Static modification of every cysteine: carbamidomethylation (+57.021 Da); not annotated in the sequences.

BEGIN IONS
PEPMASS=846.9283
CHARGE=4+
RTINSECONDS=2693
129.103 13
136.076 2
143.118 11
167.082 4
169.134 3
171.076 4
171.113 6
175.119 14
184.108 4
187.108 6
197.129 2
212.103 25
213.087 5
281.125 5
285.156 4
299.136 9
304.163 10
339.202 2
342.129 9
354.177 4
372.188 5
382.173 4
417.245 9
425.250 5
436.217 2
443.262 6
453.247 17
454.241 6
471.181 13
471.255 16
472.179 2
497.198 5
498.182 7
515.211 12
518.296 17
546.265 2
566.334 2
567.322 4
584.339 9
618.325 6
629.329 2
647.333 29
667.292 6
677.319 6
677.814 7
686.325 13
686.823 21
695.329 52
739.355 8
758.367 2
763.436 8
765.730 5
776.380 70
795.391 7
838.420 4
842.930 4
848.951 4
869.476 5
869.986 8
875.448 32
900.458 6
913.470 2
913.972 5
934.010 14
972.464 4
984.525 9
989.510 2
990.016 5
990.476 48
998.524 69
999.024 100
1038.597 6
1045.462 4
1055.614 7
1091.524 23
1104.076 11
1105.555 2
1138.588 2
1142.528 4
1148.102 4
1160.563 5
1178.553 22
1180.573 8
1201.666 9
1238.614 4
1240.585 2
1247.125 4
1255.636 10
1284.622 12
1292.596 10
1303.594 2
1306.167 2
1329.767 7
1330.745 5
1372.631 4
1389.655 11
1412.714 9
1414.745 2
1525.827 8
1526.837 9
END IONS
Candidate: GLNSVIKPTQYKPVPDEEPNSTDVEETLER
Certainty: very high, 99%
Mods: none
Calculated monoisotopic mass: 3383.6733 Da
Error: +3.2 ppm
Intensity explained: 78%
Backbone bonds with an ion: 23 of 29
Protein match: Tropomodulin-1 (TMOD1, P28289)
Location: 160-189
Order not fixed by the main ion series: G1-L2, K7-Q10, P13-V14, P15-D16
Interpreted peaks: [(136.076, "imm Y"), (143.118, "a2"), (169.134, "internal PV-CO"), (171.113, "b2"), (175.119, "y1"), (184.108, "internal PN-CO"), (187.108, "internal SV"), (197.129, "internal PV"), (212.103, "internal PN"), (213.087, "internal PD"), (281.125, "internal PNS-H2O"), (285.156, "b3"), (299.136, "internal PNS"), (304.163, "y2"), (342.129, "internal PDE"), (354.177, "b4-H2O"), (372.188, "b4"), (417.245, "y3"), (443.262, "a5"), (453.247, "b5-H2O"), (471.255, "b5"), (515.211, "internal PNSTD"), (518.296, "y4"), (546.265, "y9++"), (566.334, "b6-H2O"), (567.322, "b6-NH3"), (584.339, "b6"), (618.325, "internal PTQYK"), (629.329, "y5-H2O"), (647.333, "y5"), (667.292, "internal PVPDEE"), (686.325, "y12-H2O++"), (686.823, "y12-NH3++"), (695.329, "y12++"), (758.367, "y6-H2O"), (763.436, "b14++"), (776.380, "y6"), (869.476, "b16++"), (875.448, "y7"), (913.470, "b25+++"), (934.010, "b17++"), (972.464, "y8-H2O"), (989.510, "b18-H2O++"), (990.016, "b18-NH3++"), (990.476, "y8"), (998.524, "b18++"), (999.024, "b18++ M+1"), (1038.597, "b10"), (1091.524, "y9"), (1104.076, "b20++"), (1138.588, "b21-H2O++"), (1178.553, "y10"), (1201.666, "b11"), (1247.125, "b23-NH3++"), (1255.636, "b23++"), (1292.596, "y11"), (1329.767, "b12"), (1372.631, "y12-NH3"), (1389.655, "y12")]

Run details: The sample comes from Homo sapiens. Fragmented using HCD.